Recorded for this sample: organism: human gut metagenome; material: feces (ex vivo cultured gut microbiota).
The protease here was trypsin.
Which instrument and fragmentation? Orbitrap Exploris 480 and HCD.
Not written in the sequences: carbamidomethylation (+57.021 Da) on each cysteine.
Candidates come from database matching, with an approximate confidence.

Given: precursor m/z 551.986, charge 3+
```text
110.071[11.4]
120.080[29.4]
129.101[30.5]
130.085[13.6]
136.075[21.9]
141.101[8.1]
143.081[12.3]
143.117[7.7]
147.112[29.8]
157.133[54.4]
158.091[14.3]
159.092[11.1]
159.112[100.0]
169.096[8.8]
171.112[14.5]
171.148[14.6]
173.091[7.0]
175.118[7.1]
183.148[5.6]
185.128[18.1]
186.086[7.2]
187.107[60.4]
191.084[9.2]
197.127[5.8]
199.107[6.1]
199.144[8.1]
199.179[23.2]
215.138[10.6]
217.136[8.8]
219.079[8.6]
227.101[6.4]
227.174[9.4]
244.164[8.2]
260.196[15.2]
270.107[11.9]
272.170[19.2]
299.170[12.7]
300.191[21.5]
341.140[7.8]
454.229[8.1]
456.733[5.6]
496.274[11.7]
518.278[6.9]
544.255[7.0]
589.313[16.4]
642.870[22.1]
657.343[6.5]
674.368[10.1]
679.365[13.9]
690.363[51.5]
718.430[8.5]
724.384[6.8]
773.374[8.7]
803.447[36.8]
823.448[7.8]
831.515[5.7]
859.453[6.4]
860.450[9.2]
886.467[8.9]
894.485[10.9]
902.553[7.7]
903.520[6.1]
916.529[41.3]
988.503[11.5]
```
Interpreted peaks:
- 147.112: y1+ +K
- 260.196: y2+ +L
- 718.430: y6+
- 831.515: y7+ +I
- 902.553: y8+ +A
- 642.870: y12++
- 185.128: b2+ +AI
- 299.170: b3+ +N
- 129.101: y1-H2O+
- 130.085: y1-NH3+
- 157.133: a2+
- 110.071: imm(H)
Interpretation: AINAPGDLAIHAHLLK [0.99]
Modified residues: none
Chemical formula: C75H124N22O20
Calculated monoisotopic mass: 1652.9362 Da
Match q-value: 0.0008
Order not shown by the fragments: A1-I2, P5-L8, H11-L14